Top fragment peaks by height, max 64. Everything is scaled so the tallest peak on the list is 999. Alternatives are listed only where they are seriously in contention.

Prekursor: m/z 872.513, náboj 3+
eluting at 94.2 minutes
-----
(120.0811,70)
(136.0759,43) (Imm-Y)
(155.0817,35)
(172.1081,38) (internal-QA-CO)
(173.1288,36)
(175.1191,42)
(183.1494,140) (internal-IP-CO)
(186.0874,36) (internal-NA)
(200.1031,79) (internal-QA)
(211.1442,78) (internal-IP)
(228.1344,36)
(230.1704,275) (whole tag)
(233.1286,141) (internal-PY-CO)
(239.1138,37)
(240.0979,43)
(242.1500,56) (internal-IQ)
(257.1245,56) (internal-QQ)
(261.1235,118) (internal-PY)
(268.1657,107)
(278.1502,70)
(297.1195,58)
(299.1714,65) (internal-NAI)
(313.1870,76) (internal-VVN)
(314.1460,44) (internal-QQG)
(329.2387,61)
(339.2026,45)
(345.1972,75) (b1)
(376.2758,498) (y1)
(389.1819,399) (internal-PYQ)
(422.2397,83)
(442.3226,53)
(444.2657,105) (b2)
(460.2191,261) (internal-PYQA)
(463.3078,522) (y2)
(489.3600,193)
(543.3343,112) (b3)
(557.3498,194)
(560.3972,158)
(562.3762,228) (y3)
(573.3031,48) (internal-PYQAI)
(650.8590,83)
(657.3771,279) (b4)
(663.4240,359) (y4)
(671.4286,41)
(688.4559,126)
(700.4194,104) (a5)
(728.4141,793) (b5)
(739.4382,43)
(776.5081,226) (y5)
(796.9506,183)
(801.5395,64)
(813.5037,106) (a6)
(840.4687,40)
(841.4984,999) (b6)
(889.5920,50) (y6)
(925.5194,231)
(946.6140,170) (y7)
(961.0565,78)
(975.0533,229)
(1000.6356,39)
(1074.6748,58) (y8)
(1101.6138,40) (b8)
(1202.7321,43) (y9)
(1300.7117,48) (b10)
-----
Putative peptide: (tmt)-DVVNAIPYQAIQQGLLTVSK(tmt)
Certainty: near certain
Mods: a TMT 6/10/11-plex tag on the N-terminus and a TMT 6/10/11-plex tag on K20 | Calculated monoisotopic mass: 2614.5100 Da | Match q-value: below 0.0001 | Observed mass: 2614.517 Da | Residues the ladder does not order: P7-Y8, Q9-A10

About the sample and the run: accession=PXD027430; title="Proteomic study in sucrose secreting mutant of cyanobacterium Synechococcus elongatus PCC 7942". Organism: Synechococcus elongatus PCC 7942 = FACHB-805. Sample conditions: strain: PCC 7942. Protein digestion was performed with trypsin. Instrument | Q Exactive HF.